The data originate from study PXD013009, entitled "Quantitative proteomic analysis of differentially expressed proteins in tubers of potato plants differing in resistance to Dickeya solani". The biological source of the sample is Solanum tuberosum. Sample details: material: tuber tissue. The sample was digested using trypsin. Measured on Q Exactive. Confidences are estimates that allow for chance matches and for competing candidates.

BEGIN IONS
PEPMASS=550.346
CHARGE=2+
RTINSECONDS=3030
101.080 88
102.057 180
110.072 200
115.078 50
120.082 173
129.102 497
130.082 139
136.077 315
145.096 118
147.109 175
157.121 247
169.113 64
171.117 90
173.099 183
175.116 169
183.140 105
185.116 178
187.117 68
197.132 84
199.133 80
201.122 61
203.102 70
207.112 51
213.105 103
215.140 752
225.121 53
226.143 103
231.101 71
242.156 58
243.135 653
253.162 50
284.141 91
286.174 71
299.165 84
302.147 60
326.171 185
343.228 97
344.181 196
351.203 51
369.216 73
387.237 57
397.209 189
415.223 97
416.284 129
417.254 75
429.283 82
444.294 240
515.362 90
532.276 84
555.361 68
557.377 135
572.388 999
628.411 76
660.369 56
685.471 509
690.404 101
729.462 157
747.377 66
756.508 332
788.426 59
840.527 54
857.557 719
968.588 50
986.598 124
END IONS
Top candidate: LETAIGVLRK
Estimated probability: 99%
Mods: none | Formula: C49H90N14O14 | Share of listed intensity explained: 55% | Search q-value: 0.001 | Order not fixed by the main ion series: V7-K10
Interpreted peaks: 515.362 = y4, 572.388 = y5 +G, 685.471 = y6 +I, 756.508 = y7 +A, 857.557 = y8 +T, 429.283 = y8++, 986.598 = y9 +E, 243.135 = b2 +LE, 344.181 = b3 +T, 415.223 = b4 +A, 129.102 = y1-H2O, 555.361 = y5-NH3, 840.527 = y8-NH3, 968.588 = y9-H2O, 225.121 = b2-H2O, 326.171 = b3-H2O, 397.209 = b4-H2O, 215.140 = a2, 286.174 = internal TAI, 102.057 = immonium E